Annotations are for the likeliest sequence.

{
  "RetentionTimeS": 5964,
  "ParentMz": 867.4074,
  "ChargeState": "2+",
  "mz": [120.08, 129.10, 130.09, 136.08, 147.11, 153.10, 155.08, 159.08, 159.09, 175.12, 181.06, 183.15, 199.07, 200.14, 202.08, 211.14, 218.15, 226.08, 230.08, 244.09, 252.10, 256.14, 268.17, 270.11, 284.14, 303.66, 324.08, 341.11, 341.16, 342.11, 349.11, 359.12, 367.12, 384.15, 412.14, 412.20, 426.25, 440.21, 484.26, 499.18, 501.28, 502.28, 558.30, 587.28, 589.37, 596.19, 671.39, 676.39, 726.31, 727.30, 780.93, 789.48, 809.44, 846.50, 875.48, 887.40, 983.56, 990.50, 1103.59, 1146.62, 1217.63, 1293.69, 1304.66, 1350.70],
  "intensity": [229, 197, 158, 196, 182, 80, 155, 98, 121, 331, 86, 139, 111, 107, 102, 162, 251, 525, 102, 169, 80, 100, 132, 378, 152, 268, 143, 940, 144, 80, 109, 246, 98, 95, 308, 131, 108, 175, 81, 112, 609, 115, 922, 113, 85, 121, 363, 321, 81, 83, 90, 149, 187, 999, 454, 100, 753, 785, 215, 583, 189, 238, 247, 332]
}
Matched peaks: imm(F) at 120.08, y1-18 at 129.10, y1-17 at 130.09, y1 at 147.11, internal GP at 155.08, internal AS at 159.08, imm(W) at 159.09, y2-18 at 200.14, internal SN at 202.08, y2 at 218.15, b2-18 at 226.08, internal ND at 230.08, b2 at 244.09, internal PW-28 at 256.14, internal LGP at 268.17, internal PW at 284.14, b3-18 at 341.11, internal GPW at 341.16, b3 at 359.12, b4-18 at 412.14, y4-17 at 484.26, b5-18 at 499.18, y4 at 501.28, y5 at 558.30, y6 at 671.39, b7-18 at 726.31, y8 at 875.48, y9 at 990.50, y10 at 1103.59, y11 at 1217.63, y12 at 1304.66
Candidates, best first: {"ENDASNIDGFLGPWAK": 0.99}
Monoisotopic mass: 1732.8057 Da
Backbone bonds with an ion: 12 of 15
Protein's organism: Homo sapiens
Neutral mass: 1732.800 Da
Probable second peptide in the scan: DGPLGFYHGLSSTLLR, charge 2, m/z 866.95; its peaks: y1 at 175.12, b3 at 270.11, b5 at 440.21, b6 at 587.28, y5 at 589.37, y6 at 676.39, y7 at 789.48, y8 at 846.50, b8 at 887.40, y9 at 983.56, y10 at 1146.62, y11 at 1293.69

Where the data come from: Species in the dataset: Caenorhabditis elegans and Homo sapiens. Proteins were cut into peptides with trypsin. Acquisition details: instrument Q Exactive HF, fragmentation HCD.